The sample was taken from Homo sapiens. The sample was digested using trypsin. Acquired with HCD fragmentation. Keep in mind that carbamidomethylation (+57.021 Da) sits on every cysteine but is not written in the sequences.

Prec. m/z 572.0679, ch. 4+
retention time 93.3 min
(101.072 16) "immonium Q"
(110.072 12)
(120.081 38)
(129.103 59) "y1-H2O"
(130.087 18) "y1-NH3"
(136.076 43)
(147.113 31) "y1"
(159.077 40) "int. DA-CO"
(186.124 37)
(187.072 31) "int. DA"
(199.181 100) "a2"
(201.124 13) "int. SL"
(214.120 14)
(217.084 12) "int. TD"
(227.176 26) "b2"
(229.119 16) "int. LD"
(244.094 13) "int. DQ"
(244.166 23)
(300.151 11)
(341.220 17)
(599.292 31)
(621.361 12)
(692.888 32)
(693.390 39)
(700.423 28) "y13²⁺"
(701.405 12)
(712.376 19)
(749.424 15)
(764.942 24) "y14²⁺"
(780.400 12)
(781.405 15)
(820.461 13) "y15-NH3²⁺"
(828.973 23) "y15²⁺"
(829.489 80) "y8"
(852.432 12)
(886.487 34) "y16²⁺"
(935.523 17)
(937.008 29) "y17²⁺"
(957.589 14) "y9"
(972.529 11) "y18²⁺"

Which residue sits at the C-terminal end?
Lysine [K].

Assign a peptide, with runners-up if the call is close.
ILDATDQESLELKPTSRAGIK
Estimated probability: 99%

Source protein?
Dyslexia-associated protein KIAA0319-like protein (KIAA0319L, Q8IZA0), residues 970 to 990.

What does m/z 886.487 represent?
m/z 886.487 = y16²⁺; the last 16 residues (DQESLELKPTSRAGIK), charge 2+.